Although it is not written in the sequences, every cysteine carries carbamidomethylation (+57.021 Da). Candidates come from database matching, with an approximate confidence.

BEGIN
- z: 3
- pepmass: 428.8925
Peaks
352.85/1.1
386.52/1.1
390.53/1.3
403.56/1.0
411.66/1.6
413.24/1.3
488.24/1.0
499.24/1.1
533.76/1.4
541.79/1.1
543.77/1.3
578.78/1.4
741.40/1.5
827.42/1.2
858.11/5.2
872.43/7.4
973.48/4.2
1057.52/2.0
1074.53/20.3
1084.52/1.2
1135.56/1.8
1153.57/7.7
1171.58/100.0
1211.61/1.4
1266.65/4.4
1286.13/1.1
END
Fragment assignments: 741.40 -> y(5); 872.43 -> y(6); 973.48 -> y(7); 1074.53 -> y(8); 1171.58 -> y(9); 413.24 -> b(4); 1153.57 -> y(9)-18
Rank 1: LPTTMK(+86.04)NHEK (0.85); another sequence or form (0.15)
Modifications: hydroxyisobutyrylation on K6; Residues the ladder does not order: K6-K10

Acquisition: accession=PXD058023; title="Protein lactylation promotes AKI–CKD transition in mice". The sample material stems from Mus musculus. Recorded for this sample: material: kidney. Enzyme used for proteolysis: trypsin. Instrument of acquisition: timsTOF Pro. Fragment m/z values are singly charged equivalents where a charge could be assigned, and as recorded otherwise.